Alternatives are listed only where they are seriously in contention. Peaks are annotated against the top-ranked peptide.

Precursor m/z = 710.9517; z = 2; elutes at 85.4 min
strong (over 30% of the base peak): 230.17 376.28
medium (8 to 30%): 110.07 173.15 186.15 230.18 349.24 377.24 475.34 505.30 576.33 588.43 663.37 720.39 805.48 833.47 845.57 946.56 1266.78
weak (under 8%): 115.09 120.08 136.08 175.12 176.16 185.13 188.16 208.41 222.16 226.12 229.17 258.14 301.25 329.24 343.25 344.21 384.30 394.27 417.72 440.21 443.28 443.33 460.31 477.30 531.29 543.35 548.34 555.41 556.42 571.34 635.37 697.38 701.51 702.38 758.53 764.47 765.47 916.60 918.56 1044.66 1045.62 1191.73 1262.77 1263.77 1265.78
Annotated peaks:
| m/z | ion |
|---|---|
| 230.17 | intact tag |
| 376.28 | y1 |
| 833.47 | b6 |
| 720.39 | b5 |
| 505.30 | b2 |
| 377.24 | b1 |
| 475.34 | y2 |
| 946.56 | b7 |
| 349.24 | a1 |
| 805.48 | a6 |
| 576.33 | b3 |
| 588.43 | y3 |
| 663.37 | b4 |
| 845.57 | y6 |
| 477.30 | a2 |
| 120.08 | imm F |
| 758.53 | y5 |
| 916.60 | y7 |
| 548.34 | a3 |
| 1045.62 | b8 |
| 1044.66 | y8 |
| 918.56 | a7 |
| 258.14 | internal-SGL |
| 702.38 | b5-H2O |
| 635.37 | a4 |
| 701.51 | y4 |
Best candidate: [TMT6plex]-FQASGLIVK[TMT6plex]
Match confidence: 99%
PTMs: a TMT 6/10/11-plex tag on the N-terminus and a TMT 6/10/11-plex tag on K9 | Calculated monoisotopic mass: 1419.8855 Da | Precursor mass error: +2.3 ppm | Cleavages seen: 8 of 8 | From protein: Activating signal cointegrator 1 complex subunit 1 (ASCC1, Q8N9N2) | Residues: 289-297 | Organism: Homo sapiens

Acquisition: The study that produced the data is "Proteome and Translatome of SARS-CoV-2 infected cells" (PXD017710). The sample analysed here came from Homo sapiens. Sample details: run type: fraction series; material: cells; fraction: 7. enzyme=trypsin. For these measurements the instrument was Q Exactive HF and fragmentation was done by HCD.